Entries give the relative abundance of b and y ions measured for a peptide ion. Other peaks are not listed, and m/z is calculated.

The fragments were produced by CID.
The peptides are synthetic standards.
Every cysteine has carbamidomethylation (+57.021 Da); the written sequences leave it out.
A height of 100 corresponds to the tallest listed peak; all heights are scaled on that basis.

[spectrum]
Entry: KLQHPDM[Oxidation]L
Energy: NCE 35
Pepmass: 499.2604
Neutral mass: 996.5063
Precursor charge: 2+
242.186 = 5 b2
279.137 = 17 y2
360.195 = 20 b6²⁺
370.245 = 13 b3
378.671 = 5 y6²⁺
394.164 = 5 y3
433.713 = 76 b7²⁺
435.213 = 4 y7²⁺
491.217 = 100 y4
507.304 = 67 b4
604.357 = 4 b5
628.276 = 22 y5
719.383 = 26 b6
756.334 = 4 y6
869.419 = 14 y7

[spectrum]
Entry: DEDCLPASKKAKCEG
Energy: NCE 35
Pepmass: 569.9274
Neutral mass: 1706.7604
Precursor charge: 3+
245.077 = 13 b2
360.104 = 6 b3
365.113 = 2 y3
454.237 = 2 y8²⁺
489.755 = 3 y9²⁺
493.208 = 2 y4
520.134 = 4 b4
538.282 = 39 y10²⁺
564.245 = 5 y5
594.824 = 25 y11²⁺
633.218 = 3 b5
672.335 = 2 b12²⁺
674.839 = 30 y12²⁺
692.340 = 2 y6
732.353 = 100 y13²⁺
1075.556 = 2 y10

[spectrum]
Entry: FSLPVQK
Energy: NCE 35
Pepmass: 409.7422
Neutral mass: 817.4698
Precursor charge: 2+
147.113 = 5 y1
235.108 = 44 b2
236.150 = 5 y4²⁺
275.171 = 2 y2
292.692 = 9 y5²⁺
348.192 = 4 b3
374.240 = 2 y3
471.293 = 91 y4
544.313 = 1 b5
584.377 = 100 y5
671.409 = 28 y6
672.372 = 13 b6

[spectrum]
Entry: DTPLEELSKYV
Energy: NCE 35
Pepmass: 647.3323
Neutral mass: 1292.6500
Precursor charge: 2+
217.082 = 2 b2
281.150 = 29 y2
314.135 = 10 b3
369.705 = 1 y6²⁺
409.245 = 6 y3
427.219 = 3 b4
490.769 = 6 y8²⁺
496.277 = 8 y4
507.261 = 27 b9²⁺
539.295 = 49 y9²⁺
556.261 = 11 b5
588.793 = 88 b10²⁺
589.819 = 81 y10²⁺
609.361 = 8 y5
685.304 = 9 b6
738.403 = 4 y6
798.388 = 11 b7
867.446 = 9 y7
885.420 = 14 b8
980.530 = 7 y8
1013.515 = 100 b9
1077.583 = 5 y9
1176.578 = 22 b10

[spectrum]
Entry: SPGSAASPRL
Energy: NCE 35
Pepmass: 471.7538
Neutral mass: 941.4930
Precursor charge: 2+
185.092 = 18 b2
242.114 = 14 b3
272.166 = 2 y5²⁺
288.203 = 5 y2
307.685 = 2 y6²⁺
329.146 = 26 b4
379.711 = 2 y8²⁺
385.256 = 40 y3
400.183 = 32 b5
406.206 = 10 b9²⁺
428.238 = 65 y9²⁺
543.325 = 100 y5
558.252 = 7 b7
614.362 = 58 y6
655.305 = 2 b8
701.394 = 22 y7
758.416 = 44 y8
855.468 = 3 y9

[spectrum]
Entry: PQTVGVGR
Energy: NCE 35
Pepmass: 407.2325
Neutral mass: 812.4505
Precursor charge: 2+
175.119 = 11 y1
194.619 = 4 y4²⁺
226.119 = 39 b2
232.140 = 12 y2
244.153 = 2 y5²⁺
327.166 = 13 b3
331.209 = 7 y3
358.706 = 100 y7²⁺
388.230 = 29 y4
426.235 = 4 b4
483.256 = 2 b5
487.299 = 22 y5
582.325 = 2 b6
588.346 = 87 y6
639.346 = 2 b7
716.405 = 24 y7

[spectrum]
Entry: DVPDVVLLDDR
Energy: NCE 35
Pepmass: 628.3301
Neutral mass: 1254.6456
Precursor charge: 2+
290.146 = 2 y2
405.173 = 5 y3
518.257 = 5 y4
521.282 = 100 y9²⁺
526.251 = 6 b5
570.817 = 1 y10²⁺
730.409 = 5 y6
738.403 = 4 b7
851.487 = 5 b8
1041.557 = 10 y9

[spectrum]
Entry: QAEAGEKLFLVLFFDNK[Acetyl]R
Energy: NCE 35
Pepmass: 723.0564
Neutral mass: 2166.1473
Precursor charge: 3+
230.137 = 1 y3²⁺
329.146 = 6 b3
345.224 = 7 y2
361.185 = 4 y5²⁺
400.183 = 3 b4
414.217 = 2 b8²⁺
434.719 = 16 y6²⁺
457.204 = 1 b5
459.267 = 52 y3
487.751 = 1 b9²⁺
491.261 = 13 y7²⁺
540.795 = 9 y8²⁺
544.293 = 8 b10²⁺
574.294 = 57 y4
586.247 = 17 b6
593.827 = 41 b11²⁺
597.338 = 4 y9²⁺
650.369 = 42 b12²⁺
670.872 = 8 y10²⁺
714.342 = 100 b7
721.363 = 1 y5
791.461 = 2 y12²⁺
797.437 = 31 b14²⁺
827.426 = 2 b8
854.951 = 17 b15²⁺
868.431 = 86 y6
884.493 = 6 y14²⁺
911.972 = 5 b16²⁺
920.012 = 7 y15²⁺
974.494 = 7 b9
981.515 = 23 y7
984.533 = 11 y16²⁺
997.025 = 17 b17²⁺
1020.052 = 1 y17²⁺
1080.584 = 5 y8
1087.578 = 7 b10
1186.647 = 14 b11
1299.731 = 10 b12
1446.799 = 1 b13